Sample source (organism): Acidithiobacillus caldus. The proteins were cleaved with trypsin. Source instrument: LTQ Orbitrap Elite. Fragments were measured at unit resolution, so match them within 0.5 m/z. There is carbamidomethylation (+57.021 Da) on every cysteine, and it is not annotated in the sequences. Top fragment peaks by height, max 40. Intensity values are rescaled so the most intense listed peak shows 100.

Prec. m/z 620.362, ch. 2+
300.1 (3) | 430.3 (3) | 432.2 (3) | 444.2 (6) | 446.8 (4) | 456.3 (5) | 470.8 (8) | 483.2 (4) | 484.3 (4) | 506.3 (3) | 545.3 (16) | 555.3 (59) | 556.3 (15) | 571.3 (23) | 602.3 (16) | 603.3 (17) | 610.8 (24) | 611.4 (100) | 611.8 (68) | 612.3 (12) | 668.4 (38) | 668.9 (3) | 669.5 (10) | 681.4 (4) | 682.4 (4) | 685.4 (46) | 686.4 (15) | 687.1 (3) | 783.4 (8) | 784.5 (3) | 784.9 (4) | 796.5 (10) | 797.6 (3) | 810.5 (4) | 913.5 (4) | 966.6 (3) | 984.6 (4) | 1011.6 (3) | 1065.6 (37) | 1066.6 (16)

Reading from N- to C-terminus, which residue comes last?
Arginine [R].

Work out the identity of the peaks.
| m/z | ion |
|---|---|
| 611.4 | prec-H2O++ |
| 555.3 | b5 |
| 685.4 | y6 |
| 668.4 | b6 |
| 1065.6 | b10 |
| 571.3 | y10++ |
| 1066.6 | b10 isotope |
| 556.3 | b5 isotope |
| 686.4 | y6 isotope |
| 796.5 | b7 |
| 783.4 | y7-NH3 |
| 444.2 | y4 |
| 984.6 | y9 |
| 913.5 | y8 |
| 797.6 | b7 isotope |
| 966.6 | y9-H2O |
| 784.5 | y7-NH3 isotope |

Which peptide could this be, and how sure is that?
VRALDLKPGDR
Estimated probability: 0.99

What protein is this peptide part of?
Co-chaperonin GroES (groES, A0A1E7YR33), residues 54 to 64.

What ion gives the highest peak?
What appears at m/z 611.4 is prec-H2O++, namely the whole peptide after loss of water.

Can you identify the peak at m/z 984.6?
Peak m/z 984.6 -> y9: the last 9 residues (ALDLKPGDR), charge 1+.

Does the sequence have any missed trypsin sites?
Count: 1. Location: after R2.